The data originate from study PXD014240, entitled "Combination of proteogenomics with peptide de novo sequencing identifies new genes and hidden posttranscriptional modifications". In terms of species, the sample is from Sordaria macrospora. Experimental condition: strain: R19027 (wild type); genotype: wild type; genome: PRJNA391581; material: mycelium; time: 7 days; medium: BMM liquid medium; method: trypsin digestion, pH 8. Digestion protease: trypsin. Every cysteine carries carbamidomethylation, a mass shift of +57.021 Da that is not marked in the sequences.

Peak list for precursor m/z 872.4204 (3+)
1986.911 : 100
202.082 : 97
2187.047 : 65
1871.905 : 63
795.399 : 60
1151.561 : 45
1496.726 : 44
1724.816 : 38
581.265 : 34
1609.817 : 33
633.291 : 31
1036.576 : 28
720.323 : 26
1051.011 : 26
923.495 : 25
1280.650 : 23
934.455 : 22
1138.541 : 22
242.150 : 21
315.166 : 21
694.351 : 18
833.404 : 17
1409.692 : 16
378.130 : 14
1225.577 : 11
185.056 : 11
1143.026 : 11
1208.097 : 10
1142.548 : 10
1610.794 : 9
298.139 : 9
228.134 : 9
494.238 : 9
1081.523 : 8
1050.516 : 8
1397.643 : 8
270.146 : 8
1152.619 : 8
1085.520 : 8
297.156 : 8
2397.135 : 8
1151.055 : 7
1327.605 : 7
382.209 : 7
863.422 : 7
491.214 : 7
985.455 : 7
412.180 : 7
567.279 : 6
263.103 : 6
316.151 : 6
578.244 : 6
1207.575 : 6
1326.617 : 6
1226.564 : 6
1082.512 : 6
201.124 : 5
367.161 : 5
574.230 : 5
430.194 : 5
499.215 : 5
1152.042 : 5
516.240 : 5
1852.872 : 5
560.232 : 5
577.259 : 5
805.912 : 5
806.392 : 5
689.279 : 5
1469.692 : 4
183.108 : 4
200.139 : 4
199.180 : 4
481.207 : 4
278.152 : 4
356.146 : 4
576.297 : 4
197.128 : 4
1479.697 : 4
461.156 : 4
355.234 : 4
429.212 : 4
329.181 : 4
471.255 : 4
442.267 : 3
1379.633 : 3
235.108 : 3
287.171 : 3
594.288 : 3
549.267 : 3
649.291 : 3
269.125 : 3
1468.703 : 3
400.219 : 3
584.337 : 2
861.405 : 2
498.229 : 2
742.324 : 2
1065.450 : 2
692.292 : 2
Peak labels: 494.238 y4, 581.265 y5, 694.351 y6, 795.399 y7, 923.495 y8, 1036.576 y9, 576.297 y10^2+, 1280.650 y11, 1409.692 y12, 1496.726 y13, 1609.817 y14, 1724.816 y15, 1871.905 y16, 1986.911 y17, 1050.516 y18^2+, 2187.047 y19, 1151.055 y20^2+, 1207.575 y21^2+, 202.082 b2, 315.166 b3, 429.212 b4, 516.240 b5, 1479.697 y13-NH3, 985.455 y17-NH3^2+, 1085.520 y19-NH3^2+, 1142.548 y20-NH3^2+, 2397.135 y21-NH3, 185.056 b2-NH3, 297.156 b3-H2O, 298.139 b3-NH3, 412.180 b4-NH3, 498.229 b5-H2O, 499.215 b5-NH3, 1081.523 b20-NH3^2+, 287.171 a3, 200.139 int(NL-CO), 201.124 int(SL), 228.134 int(NL), 235.108 int(DF-CO), 263.103 int(DF), 316.151 int(SLD), 378.130 int(DFD), 430.194 int(NSLD), 491.214 int(LDFD)
Interpretation: SNLNSLDFDLSEEDLKTISGFDR
Match confidence: 0.99
Modifications: none
Formula: C112H175N29O43
Calculated monoisotopic mass: 2614.2399 Da
Precursor mass error: -0.2 ppm
Bond coverage: 18 of 22
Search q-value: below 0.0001
From protein: NADP-dependent oxidoreductase domain-containing protein (SMACR_04649, A0A8S8ZGR5)
Location: 391-413
Protein's organism: Sordaria macrospora
Neutral mass: 2614.239 Da
Further peaks fit a co-eluting peptide: GAIISAAGDSTWAATSGFTLSPEEM[+15.9949]K (3+), giving 242.150 b3, 355.234 b4, 442.267 b5, 584.337 b7